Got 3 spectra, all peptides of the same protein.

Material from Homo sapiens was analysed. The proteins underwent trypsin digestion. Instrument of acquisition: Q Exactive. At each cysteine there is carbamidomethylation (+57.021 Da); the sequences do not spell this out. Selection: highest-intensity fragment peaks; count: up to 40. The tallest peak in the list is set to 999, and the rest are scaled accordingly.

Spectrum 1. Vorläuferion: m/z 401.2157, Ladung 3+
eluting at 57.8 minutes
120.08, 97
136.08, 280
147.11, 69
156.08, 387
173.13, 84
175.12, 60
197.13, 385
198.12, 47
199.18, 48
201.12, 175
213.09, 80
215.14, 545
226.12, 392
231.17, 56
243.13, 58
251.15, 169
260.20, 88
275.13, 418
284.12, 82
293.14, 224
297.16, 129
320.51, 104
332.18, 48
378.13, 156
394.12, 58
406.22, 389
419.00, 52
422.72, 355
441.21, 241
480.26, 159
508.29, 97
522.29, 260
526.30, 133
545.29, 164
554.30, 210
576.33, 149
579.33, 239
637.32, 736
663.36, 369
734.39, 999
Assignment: ELPQASGLLHH
Match confidence: 0.99
Ion assignments: 156.08 is y1, 293.14 is y2, 406.22 is y3, 576.33 is y5, 663.36 is y6, 332.18 is y6^2, 734.39 is y7, 480.26 is y9^2, 320.51 is y9^3, 243.13 is b2, 275.13 is y2-18, 422.72 is y8-18^2, 215.14 is a2, 198.12 is int PQ-28, 226.12 is int PQ, 251.15 is int LH, 297.16 is int PQA, 441.21 is int PQASG, 554.30 is int PQASGL

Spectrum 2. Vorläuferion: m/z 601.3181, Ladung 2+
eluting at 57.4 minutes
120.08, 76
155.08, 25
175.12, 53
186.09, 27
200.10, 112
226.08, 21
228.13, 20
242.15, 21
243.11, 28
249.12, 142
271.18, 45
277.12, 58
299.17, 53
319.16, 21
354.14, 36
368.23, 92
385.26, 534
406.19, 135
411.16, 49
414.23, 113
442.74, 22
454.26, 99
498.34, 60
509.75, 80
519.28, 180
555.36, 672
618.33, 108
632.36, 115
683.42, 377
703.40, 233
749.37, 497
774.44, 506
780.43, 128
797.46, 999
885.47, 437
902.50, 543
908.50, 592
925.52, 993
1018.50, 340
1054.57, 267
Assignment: FEQNQGLPLR
Match confidence: 0.99
Ion assignments: 175.12 is y1, 385.26 is y3, 498.34 is y4, 555.36 is y5, 683.42 is y6, 797.46 is y7, 925.52 is y8, 1054.57 is y9, 277.12 is b2, 271.18 is y2-17, 368.23 is y3-17, 780.43 is y7-17, 908.50 is y8-17, 519.28 is y9-17^2, 249.12 is a2, 186.09 is int QG, 243.11 is int QN, 299.17 is int QGL, 120.08 is immonium F

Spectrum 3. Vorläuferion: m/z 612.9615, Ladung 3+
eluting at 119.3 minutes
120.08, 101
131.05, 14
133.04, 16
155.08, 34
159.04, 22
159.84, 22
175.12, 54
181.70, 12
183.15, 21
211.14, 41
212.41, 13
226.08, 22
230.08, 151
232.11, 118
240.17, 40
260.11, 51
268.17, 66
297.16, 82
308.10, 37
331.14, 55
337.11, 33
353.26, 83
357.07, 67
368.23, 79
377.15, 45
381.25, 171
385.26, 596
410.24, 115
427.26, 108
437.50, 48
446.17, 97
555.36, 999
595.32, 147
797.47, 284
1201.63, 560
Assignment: [+43.0058]-DAFCVFEQNQGLPLR
Match confidence: 0.85
Ion assignments: 175.12 is y1, 385.26 is y3, 555.36 is y5, 797.47 is y7, 1201.63 is y10, 159.04 is b1, 230.08 is b2, 377.15 is b3, 368.23 is y3-17, 131.05 is a1, 183.15 is int LP-28, 211.14 is int LP, 232.11 is int CV-28, 260.11 is int CV, 268.17 is int GLP, 381.25 is int GLPL, 120.08 is immonium F, 133.04 is immonium C(cam)

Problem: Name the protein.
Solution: Amine oxidase [copper-containing] 3 (AOC3, Q16853).

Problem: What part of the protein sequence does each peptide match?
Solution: ELPQASGLLHH (187-197), DAFCVFEQNQGLPLR (427-441), FEQNQGLPLR (432-441).

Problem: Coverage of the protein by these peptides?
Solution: Of the 763 residues in the protein, the peptides cover 26, or 3%.